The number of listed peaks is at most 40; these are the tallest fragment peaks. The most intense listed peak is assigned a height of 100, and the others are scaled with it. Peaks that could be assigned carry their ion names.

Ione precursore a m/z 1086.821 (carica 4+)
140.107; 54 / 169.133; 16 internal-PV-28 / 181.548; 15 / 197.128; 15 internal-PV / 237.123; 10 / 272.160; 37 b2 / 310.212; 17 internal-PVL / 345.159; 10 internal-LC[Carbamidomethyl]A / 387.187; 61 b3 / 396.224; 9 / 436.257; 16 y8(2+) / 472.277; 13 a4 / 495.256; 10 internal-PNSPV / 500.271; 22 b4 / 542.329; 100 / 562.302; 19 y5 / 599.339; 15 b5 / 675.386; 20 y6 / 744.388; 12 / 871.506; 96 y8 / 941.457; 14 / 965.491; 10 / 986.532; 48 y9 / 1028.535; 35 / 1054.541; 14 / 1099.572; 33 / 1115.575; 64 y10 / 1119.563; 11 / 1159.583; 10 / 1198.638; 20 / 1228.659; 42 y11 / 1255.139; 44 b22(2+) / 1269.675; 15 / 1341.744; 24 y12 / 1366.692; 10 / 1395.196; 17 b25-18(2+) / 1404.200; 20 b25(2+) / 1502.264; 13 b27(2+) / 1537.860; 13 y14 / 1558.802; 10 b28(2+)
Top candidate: SK[Propionyl]DIVLVAYSALGSHREEPWVDPNSPVLLEDPVLC[Carbamidomethyl]ALAK (tentative)

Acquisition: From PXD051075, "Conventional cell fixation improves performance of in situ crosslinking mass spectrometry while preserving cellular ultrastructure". Organisms in this study: Escherichia coli and Homo sapiens. Experimental condition: strain: A549; material: cells; treatment: no fixation; dose: 1 mM labeling reagent; time: 30 min labeling; medium: Ham's F-12K with 10% FBS. Protease: trypsin. The instrument was Orbitrap Eclipse, and the fragmentation method was HCD.